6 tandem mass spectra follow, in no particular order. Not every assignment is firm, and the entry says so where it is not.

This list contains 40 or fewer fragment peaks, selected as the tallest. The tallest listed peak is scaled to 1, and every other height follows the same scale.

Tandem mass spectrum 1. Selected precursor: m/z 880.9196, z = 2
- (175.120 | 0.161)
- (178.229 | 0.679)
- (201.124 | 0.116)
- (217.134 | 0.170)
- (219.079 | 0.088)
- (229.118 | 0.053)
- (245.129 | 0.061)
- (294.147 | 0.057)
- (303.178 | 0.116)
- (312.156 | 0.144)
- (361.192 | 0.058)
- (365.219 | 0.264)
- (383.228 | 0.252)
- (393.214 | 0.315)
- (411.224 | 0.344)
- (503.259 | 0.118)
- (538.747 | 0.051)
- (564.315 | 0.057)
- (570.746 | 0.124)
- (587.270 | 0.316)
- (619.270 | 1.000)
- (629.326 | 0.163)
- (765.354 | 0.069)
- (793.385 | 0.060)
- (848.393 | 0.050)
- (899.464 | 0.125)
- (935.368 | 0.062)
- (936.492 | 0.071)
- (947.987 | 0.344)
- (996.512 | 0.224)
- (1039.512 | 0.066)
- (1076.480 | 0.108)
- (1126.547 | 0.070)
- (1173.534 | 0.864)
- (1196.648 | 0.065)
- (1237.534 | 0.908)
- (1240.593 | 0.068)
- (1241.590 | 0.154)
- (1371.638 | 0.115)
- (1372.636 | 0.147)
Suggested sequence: (-17.03)-QLSVIPPM(+15.99)MFDAEQR
Assignment confidence: about even, 60%
Competing matches: (-17.03)-QLSVIPPMM(+15.99)FDAEQR - less likely, 35%
Source protein: Nuclear receptor corepressor 1 (Ncor1, Q60974)
Peak annotations for the leading candidate: y1 175.120, LS internal 201.124, b3-H2O 294.147, y2 303.178, b3 312.156, a4 383.228, b4-H2O 393.214, b4 411.224, y4 503.259, y9-CH4SO²⁺ 538.747, y9²⁺ 570.746, y10-CH4SO²⁺ 587.270, y10²⁺ 619.270, y6 765.354, y9-CH4SO 1076.480, y10-CH4SO 1173.534, y10 1237.534

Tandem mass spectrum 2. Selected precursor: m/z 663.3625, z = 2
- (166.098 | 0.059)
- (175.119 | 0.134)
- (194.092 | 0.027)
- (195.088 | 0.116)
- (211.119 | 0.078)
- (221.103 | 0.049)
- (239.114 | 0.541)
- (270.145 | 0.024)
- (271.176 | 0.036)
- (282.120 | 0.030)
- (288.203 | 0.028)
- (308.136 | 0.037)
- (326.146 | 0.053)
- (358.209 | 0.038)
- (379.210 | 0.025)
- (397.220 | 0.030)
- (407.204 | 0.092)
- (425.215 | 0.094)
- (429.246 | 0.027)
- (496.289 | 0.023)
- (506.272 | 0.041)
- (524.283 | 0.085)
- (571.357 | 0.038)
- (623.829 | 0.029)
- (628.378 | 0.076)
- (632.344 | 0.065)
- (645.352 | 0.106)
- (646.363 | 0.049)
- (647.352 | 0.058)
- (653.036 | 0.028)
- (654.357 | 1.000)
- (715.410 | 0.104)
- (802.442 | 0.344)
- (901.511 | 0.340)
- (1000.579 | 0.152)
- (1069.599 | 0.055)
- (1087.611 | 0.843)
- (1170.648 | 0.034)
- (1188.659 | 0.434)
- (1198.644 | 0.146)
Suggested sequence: HTSVVSSGPSVLR
Assignment confidence: almost certain, 99%
Formula: C56H96N18O19 | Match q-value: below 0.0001 | Source protein: Nuclear receptor corepressor 1 (Ncor1, Q60974) | Residues the ladder does not order: P9-V11
Peak annotations: y1 175.119, a2 211.119, b2-H2O 221.103, b2 239.114, y2-NH3 271.176, y2 288.203, b3-H2O 308.136, b3 326.146, y7²⁺ 358.209, a4 397.220, b4-H2O 407.204, b4 425.215, a5 496.289, b5-H2O 506.272, b5 524.283, y5 571.357, y6 628.378, prec-H2O²⁺ 654.357, y7 715.410, y8 802.442, y9 901.511, y10 1000.579, y11-H2O 1069.599, y11 1087.611, y12-H2O 1170.648, y12 1188.659

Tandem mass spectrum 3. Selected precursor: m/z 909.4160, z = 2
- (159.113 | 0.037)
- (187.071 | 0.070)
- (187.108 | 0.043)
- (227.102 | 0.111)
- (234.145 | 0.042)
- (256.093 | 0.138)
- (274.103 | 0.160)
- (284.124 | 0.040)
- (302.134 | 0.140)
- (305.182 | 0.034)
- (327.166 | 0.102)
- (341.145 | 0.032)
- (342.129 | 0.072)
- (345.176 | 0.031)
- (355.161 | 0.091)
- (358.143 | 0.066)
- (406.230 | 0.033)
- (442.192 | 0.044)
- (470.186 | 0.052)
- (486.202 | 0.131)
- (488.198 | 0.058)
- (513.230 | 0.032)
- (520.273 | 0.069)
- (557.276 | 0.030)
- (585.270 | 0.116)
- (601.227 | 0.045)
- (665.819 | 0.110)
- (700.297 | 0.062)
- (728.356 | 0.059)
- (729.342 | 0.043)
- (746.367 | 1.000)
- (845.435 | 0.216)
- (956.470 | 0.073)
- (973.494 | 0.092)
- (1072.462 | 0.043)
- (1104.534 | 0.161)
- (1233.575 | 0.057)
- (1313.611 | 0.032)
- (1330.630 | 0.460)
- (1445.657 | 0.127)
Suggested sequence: ADSVDPEMQVPENTASK
Assignment confidence: almost certain, 99%
Formula: C74H120N20O31S | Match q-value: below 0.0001 | Source protein: Nuclear receptor corepressor 1 (Ncor1, Q60974) | Residues the ladder does not order: A1-D2, P11-E12, S16-K17
Peak annotations: SV-CO internal 159.113, b2 187.071, SV internal 187.108, PE internal 227.102, y2 234.145, b3-H2O 256.093, b3 274.103, DSV-H2O internal 284.124, DSV internal 302.134, y3 305.182, PEN internal 341.145, DPE internal 342.129, b4-H2O 355.161, PEM internal 358.143, y4 406.230, PENT internal 442.192, b5-H2O 470.186, PEMQ internal 486.202, b5 488.198, PENTA internal 513.230, y5 520.273, PEMQV internal 585.270, y12²⁺ 665.819, y7-H2O 728.356, y7-NH3 729.342, y7 746.367, y8 845.435, y9-NH3 956.470, y9 973.494, b10 1072.462, y10 1104.534, y11 1233.575, y12-NH3 1313.611, y12 1330.630, y13 1445.657

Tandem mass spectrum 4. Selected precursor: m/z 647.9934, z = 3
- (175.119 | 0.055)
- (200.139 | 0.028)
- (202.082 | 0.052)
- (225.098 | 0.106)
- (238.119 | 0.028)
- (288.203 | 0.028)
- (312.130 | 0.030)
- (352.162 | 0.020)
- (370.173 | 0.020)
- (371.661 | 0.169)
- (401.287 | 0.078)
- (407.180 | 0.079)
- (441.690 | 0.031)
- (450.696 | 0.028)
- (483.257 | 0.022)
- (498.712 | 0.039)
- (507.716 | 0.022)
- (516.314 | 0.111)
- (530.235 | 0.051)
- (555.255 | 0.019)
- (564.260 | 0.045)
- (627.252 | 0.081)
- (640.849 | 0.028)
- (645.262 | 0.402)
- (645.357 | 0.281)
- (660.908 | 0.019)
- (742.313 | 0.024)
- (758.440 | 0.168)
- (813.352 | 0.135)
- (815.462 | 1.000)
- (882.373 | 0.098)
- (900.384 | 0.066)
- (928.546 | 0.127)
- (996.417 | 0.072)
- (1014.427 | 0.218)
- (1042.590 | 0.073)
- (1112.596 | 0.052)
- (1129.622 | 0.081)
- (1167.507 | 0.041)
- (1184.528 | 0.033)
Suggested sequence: SHSFADPASNLGLEDIIR
Assignment confidence: almost certain, 98%
Formula: C84H132N24O29 | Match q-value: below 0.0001 | Source protein: Nuclear receptor corepressor 1 (Ncor1, Q60974) | Residues the ladder does not order: S1-H2, F4-A5
Peak annotations: y1 175.119, SN internal 202.082, b2 225.098, y2 288.203, b3 312.130, PASN internal 370.173, b7²⁺ 371.661, y3 401.287, b8²⁺ 407.180, b9-H2O²⁺ 441.690, b9²⁺ 450.696, PASNL internal 483.257, b10-H2O²⁺ 498.712, b10²⁺ 507.716, y4 516.314, b5 530.235, b11-H2O²⁺ 555.255, b11²⁺ 564.260, b6-H2O 627.252, y12-NH3²⁺ 640.849, b6 645.262, y5 645.357, b7 742.313, y6 758.440, b8 813.352, y7 815.462, b9-H2O 882.373, b9 900.384, y8 928.546, b10-H2O 996.417, b10 1014.427, y9 1042.590, y10-NH3 1112.596, y10 1129.622, b12-NH3 1167.507, b12 1184.528

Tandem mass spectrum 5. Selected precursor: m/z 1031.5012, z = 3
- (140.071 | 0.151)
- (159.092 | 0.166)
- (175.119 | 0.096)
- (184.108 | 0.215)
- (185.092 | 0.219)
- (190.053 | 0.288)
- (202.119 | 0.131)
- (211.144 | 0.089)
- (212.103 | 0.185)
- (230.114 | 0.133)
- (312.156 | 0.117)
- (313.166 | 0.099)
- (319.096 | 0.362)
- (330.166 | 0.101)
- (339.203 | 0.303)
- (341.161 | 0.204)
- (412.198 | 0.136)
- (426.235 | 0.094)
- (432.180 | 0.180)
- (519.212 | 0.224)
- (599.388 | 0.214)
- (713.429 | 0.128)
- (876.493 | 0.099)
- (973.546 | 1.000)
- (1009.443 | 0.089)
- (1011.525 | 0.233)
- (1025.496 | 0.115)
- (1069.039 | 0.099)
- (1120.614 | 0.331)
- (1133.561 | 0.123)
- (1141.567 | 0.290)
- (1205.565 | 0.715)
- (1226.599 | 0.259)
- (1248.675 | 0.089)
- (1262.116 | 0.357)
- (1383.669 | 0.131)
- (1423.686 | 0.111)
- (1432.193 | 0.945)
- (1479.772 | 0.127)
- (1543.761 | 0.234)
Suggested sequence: QTPGWAWEDRPSSTGSTQFPYNPLTIR
Assignment confidence: almost certain, 99%
Formula: C139H202N38O43 | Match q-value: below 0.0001 | Source protein: Nuclear receptor corepressor 1 (Ncor1, Q60974) | Residues the ladder does not order: Q1-T2, G4-W5, R10-T17, P23-I26
Peak annotations: immonium W 159.092, y1 175.119, PS internal 185.092, a2 202.119, PL internal 211.144, b2-H2O 212.103, b2 230.114, PGW internal 341.161, PGWA internal 412.198, NPLT internal 426.235, y5 599.388, y6 713.429, y7 876.493, y8 973.546, y18²⁺ 1011.525, prec-H2O³⁺ 1025.496, y19²⁺ 1069.039, y9 1120.614, y20²⁺ 1133.561, y21²⁺ 1226.599, y10 1248.675, y22²⁺ 1262.116, y24²⁺ 1383.669, y25-NH3²⁺ 1423.686, y25²⁺ 1432.193

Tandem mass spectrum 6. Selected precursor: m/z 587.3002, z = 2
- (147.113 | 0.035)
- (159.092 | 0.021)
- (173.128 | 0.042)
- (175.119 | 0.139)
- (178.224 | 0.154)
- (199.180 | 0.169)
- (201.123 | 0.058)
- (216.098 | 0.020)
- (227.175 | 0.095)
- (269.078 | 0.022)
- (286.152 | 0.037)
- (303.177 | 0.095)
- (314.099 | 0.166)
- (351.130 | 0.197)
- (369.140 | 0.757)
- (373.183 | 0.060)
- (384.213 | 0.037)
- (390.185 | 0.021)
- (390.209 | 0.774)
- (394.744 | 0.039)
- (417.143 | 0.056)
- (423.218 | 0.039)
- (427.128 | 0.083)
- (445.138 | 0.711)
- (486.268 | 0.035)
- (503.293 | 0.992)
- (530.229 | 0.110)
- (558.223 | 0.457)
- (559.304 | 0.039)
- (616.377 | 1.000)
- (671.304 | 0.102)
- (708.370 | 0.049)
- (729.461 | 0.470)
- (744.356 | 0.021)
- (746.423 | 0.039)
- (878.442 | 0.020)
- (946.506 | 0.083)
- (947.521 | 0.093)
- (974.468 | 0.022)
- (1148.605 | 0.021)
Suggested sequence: (-17.03)-QDSMLLLSQR
Assignment confidence: almost certain, 99%
Formula: C49H84N14O17S | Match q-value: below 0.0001 | Source protein: Nuclear receptor corepressor 1 (Ncor1, Q60974) | Residues the ladder does not order: Q1-S3
Peak annotations: LS-CO internal 173.128, y1 175.119, LL-CO internal 199.180, LS internal 201.123, SQ internal 216.098, LL internal 227.175, y2-NH3 286.152, y2 303.177, b3 314.099, y3-NH3 373.183, y3 390.209, a4 417.143, b4-H2O 427.128, b4 445.138, y4-NH3 486.268, y4 503.293, a5 530.229, b5 558.223, y5 616.377, b6 671.304, y6 729.461

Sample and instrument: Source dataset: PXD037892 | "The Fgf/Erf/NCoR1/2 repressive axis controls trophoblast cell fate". organism=Mus musculus. Conditions of this sample: strain: TSGFP trophoblast stem cell line; material: trophoblast stem cells; genotype: Tbl1x-3xFlag overexpression; treatment: PD0325901; dose: 3 µM; extract: anti-FLAG co-immunoprecipitation of nuclear extract, on-bead digest; method: Orbitrap Fusion Lumos. The digestion used trypsin. Fragmentation by HCD.